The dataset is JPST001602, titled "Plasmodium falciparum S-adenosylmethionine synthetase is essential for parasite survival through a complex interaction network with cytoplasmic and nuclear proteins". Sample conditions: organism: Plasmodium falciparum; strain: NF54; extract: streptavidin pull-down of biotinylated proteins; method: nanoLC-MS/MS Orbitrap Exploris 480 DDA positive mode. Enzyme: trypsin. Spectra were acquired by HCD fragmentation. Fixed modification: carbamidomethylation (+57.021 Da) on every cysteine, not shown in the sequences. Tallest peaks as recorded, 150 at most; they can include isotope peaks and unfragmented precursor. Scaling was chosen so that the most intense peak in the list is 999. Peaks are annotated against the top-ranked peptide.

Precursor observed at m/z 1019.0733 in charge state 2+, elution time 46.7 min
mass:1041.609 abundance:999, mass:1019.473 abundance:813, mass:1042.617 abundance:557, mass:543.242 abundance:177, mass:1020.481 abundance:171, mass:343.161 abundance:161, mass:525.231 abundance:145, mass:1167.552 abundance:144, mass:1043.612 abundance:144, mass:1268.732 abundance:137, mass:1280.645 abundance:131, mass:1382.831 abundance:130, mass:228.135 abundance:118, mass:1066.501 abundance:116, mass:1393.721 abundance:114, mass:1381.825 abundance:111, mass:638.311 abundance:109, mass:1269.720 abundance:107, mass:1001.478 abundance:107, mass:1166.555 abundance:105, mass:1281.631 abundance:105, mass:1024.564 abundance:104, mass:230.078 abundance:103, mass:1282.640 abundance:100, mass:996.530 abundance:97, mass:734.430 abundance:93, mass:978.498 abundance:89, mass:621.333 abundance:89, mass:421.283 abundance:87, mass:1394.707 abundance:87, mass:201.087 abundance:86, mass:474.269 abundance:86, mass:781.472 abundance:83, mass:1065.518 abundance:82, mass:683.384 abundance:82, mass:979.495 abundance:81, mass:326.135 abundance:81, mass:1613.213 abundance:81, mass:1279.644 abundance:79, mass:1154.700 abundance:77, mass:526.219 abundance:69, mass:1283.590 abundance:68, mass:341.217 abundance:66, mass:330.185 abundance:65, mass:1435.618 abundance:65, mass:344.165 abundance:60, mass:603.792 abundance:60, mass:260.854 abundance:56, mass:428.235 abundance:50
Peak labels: y4 474.269 | y5 621.333 | y6 734.430 | y9 1041.609 | y10 1154.700 | y11 1268.732 | y12 1381.825 | b2 201.087 | b5 543.242 | b9 996.530 | y9-17 1024.564 | b5-18 525.231 | b5-17 526.219 | b6-18 638.311 | internal IN 228.135 | internal ND 230.078 | internal IIN 341.217 | internal IND 343.161 | internal LPPI 421.283 | internal IND 13C 344.165 | y9 13C 1042.617 | y9 13C2 1043.612 | y12 13C 1382.831
Putative peptide: EAINDIINLPPILFNVNK, secure
PTMs: none
Precursor error: +0.7 ppm
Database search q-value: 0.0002
Neutral mass: 2036.132 Da
Residues the ladder does not order: E1-A2, I3-D5, P10-I12, N15-K18